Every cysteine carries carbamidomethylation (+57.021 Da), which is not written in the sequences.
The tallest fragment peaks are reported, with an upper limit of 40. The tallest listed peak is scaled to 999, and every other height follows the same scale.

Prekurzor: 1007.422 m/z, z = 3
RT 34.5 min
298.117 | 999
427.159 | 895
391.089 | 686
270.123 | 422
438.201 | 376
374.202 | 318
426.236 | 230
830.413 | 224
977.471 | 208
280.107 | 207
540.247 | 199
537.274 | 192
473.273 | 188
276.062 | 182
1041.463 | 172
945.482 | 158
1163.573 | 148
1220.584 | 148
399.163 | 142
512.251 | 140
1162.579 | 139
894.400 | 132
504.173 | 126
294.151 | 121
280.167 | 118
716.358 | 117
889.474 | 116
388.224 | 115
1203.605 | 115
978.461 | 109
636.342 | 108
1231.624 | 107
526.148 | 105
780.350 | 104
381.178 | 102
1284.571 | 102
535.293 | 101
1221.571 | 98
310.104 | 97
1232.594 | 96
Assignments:
y2 294.15
y3 381.18
y4 438.20
y5 537.27
y7 780.35
y8 894.40
y9 1041.46
y11 1284.57
b2 298.12
b3 427.16
b4 540.25
y4-CH4SO 374.20
y5-CH4SO 473.27
y7-CH4SO 716.36
y9-CH4SO 977.47
b2-H2O 280.11
a2 270.12
a3 399.16
a4 512.25
internal-CDD 391.09
internal-PSLQ 426.24
internal-ICDD 504.17
First choice: (pyro)-QWEICDDYPSLQAM(ox)GWFNNEVGSM(ox)K
How sure: high
Modifications: cyclisation to pyroglutamate on the N-terminus, oxidation on M14 and oxidation on M24 | Elemental formula: C132H186N32O44S3 | Theoretical neutral mass: 3019.2463 Da | Matched intensity: 73% | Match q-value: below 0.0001 | Measured neutral mass: 3019.244 Da | Order taken from the database: Q1-W2, C5-M14, G15-W16, N19-E20, M24-K25

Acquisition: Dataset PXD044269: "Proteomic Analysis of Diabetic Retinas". Species sampled: Mus musculus. Recorded for this sample: strain: C57BL/6J; material: retina; extract: global proteome (no glycan enrichment). The peptides come from proteins digested with trypsin. Acquisition details: instrument LTQ Orbitrap Velos, fragmentation HCD.